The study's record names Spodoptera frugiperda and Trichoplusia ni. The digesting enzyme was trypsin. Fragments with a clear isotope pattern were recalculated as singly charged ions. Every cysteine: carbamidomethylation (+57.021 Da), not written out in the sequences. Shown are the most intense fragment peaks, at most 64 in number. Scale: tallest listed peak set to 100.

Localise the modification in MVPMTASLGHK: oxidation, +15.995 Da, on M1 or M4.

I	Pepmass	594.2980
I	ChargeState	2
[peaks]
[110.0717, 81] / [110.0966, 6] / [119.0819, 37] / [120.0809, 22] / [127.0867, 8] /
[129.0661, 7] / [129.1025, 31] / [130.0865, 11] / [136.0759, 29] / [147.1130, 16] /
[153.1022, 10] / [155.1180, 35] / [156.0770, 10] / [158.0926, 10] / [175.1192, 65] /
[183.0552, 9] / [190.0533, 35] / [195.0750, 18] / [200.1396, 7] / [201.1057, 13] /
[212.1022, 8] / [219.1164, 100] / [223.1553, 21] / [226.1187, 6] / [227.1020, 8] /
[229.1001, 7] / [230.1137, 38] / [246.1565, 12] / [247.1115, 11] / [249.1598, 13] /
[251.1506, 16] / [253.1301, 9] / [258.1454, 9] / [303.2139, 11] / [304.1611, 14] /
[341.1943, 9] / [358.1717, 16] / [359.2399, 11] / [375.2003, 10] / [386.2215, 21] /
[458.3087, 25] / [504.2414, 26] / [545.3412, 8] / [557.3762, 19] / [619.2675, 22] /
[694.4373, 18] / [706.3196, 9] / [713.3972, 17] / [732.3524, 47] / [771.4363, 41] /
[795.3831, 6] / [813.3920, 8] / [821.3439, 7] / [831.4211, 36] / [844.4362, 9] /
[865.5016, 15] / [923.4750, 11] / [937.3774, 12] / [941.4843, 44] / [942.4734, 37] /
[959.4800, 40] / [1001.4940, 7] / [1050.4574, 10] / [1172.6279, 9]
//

The site is M1, and the peptide is written M(+15.99)VPMTASLGHK. What is seen for b2 at 247.1115, y8 at 844.4362 and y9 at 941.4843 fits M1 and does not fit M4.

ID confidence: high
Explained peaks: immonium H = 110.0717 | y1-H2O = 129.1025 | y1-NH3 = 130.0865 | y1 = 147.1130 | a2 = 219.1164 | b2-H2O = 229.1001 | b2 = 247.1115 | SLG internal = 258.1454 | y3 = 341.1943 | y7 = 713.3972 | y8 = 844.4362 | y9-H2O = 923.4750 | y9 = 941.4843